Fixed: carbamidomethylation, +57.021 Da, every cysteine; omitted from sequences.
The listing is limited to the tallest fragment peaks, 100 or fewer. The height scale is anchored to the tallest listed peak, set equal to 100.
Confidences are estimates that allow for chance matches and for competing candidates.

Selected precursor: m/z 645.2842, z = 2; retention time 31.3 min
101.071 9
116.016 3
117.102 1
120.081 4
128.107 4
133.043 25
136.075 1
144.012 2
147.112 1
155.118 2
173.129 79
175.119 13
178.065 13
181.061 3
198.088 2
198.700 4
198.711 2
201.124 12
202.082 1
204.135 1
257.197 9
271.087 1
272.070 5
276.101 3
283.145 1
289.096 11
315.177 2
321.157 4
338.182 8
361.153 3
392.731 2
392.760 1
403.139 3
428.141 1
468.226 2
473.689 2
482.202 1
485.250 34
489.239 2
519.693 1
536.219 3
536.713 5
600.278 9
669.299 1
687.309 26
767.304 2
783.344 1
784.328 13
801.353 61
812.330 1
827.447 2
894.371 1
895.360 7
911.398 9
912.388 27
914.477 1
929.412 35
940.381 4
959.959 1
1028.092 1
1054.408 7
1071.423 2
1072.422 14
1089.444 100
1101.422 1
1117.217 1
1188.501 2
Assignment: TVCQNSDFYR
Reliability: secure, 99%
Chemical formula: C54H80N16O19S
Theoretical neutral mass: 1288.5506 Da
Explained intensity: 84%
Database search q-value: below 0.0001
Fragment ions:
- 175.12: y1
- 338.18: y2
- 485.25: y3
- 600.28: y4
- 687.31: y5
- 801.35: y6
- 929.41: y7
- 1089.44: y8
- 1188.50: y9
- 201.12: b2
- 361.15: b3
- 321.16: y2-NH3
- 468.23: y3-NH3
- 669.30: y5-H2O
- 783.34: y6-H2O
- 784.33: y6-NH3
- 911.40: y7-H2O
- 912.39: y7-NH3
- 1071.42: y8-H2O
- 1072.42: y8-NH3
- 536.22: y8-H2O^2
- 536.71: y8-NH3^2
- 173.13: a2
- 202.08: internal-NS
- 289.10: internal-CQ
- 403.14: internal-CQN
- 101.07: Imm-Q
- 120.08: Imm-F
- 133.04: Imm-C(cam)
- 136.08: Imm-Y

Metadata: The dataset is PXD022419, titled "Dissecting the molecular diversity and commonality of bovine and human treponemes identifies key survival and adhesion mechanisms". Experimental condition: organism: Treponema phagedenis; material: cell pellet. Enzymatic digestion was performed using trypsin. Data were collected on Q Exactive.